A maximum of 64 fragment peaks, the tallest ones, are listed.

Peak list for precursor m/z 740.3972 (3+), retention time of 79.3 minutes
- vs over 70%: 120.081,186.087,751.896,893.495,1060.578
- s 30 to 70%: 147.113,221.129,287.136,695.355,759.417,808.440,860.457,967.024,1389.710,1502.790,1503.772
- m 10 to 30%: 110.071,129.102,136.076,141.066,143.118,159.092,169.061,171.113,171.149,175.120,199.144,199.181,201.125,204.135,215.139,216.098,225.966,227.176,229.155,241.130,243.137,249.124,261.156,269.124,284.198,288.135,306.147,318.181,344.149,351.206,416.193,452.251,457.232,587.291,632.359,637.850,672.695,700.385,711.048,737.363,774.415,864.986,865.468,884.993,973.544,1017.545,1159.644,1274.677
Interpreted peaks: [(147.113, "y1"), (204.135, "y2"), (351.206, "y3"), (452.251, "y4"), (759.417, "y6"), (860.457, "y7"), (973.544, "y8"), (1060.578, "y9"), (1159.644, "y10"), (1274.677, "y11"), (637.850, "y11(2+)"), (1389.710, "y12"), (695.355, "y12(2+)"), (1502.790, "y13"), (751.896, "y13(2+)"), (808.440, "y14(2+)"), (864.986, "y15(2+)"), (893.495, "y16(2+)"), (967.024, "y17(2+)"), (1017.545, "y18(2+)"), (186.087, "b2"), (287.136, "b3"), (129.102, "y1-H2O"), (169.061, "b2-NH3"), (269.124, "b3-H2O"), (416.193, "b4-H2O"), (587.291, "b6-NH3"), (143.118, "int(GL-CO)"), (171.113, "int(GL)"), (199.181, "int(LI-CO)"), (201.125, "int(SL)"), (215.139, "int(LT)"), (216.098, "int(NT)"), (221.129, "int(TF-CO)"), (227.176, "int(LI)"), (249.124, "int(TF)"), (284.198, "int(GLI)"), (288.135, "int(TFG-H2O)"), (306.147, "int(TFG)"), (318.181, "int(FGL)"), (457.232, "int(ILDD)"), (110.071, "imm H"), (120.081, "imm F")]
Peptide: ANTFGLILDDVSLTH[Carbamidomethyl]LTFGK
Probability: 75%
Lower-ranked matches: none

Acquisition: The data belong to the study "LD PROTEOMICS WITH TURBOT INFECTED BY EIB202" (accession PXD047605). Species of origin: Scophthalmus maximus. The sample: material: liver lipid droplets; time: 48 hours post-injection; treatment: PBS injection (control). The peptides result from digestion with trypsin. The measurements used Q Exactive HF as the mass spectrometer and HCD for fragmentation.